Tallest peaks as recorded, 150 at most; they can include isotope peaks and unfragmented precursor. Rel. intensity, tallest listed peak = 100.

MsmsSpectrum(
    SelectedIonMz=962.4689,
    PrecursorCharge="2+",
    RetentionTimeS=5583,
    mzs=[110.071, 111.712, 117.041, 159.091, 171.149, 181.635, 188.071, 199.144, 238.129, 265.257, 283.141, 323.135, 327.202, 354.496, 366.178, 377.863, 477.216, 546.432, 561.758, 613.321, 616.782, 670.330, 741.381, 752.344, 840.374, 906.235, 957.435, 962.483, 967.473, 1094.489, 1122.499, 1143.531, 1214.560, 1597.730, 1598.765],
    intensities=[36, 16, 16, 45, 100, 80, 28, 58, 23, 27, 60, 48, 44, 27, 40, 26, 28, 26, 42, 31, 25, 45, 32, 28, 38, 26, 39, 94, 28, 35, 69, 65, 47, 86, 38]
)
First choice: VVQPNATAWSEAGHISAW (90%)
Precursor mass error: -2.2 ppm
Backbone bonds with an ion: 8 of 17
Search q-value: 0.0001
From protein: Beta-galactosidase (lacZ, P00722)
Position in protein: 701-718
Taxon: Escherichia coli
Precursor neutral mass: 1922.923 Da
Residues the ladder does not order: P4-T7, S10-E11, H14-W18
Matched peaks: 613.321: y5 | 670.330: y6 | 741.381: y7 | 957.435: y9 | 1143.531: y10 | 1214.560: y11 | 1597.730: y15 | 199.144: b2 | 327.202: b3 | 171.149: a2 | 283.141: int PNA | 110.071: Imm-H | 159.091: Imm-W

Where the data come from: In terms of species, the sample is from Arabidopsis thaliana. Experimental condition: genotype: DCS3 overexpression (HA tag); treatment: immunoprecipitation bait DCS3 (HA tag). The sample was digested using trypsin. MS instrument: Orbitrap Fusion | fragmentation: HCD.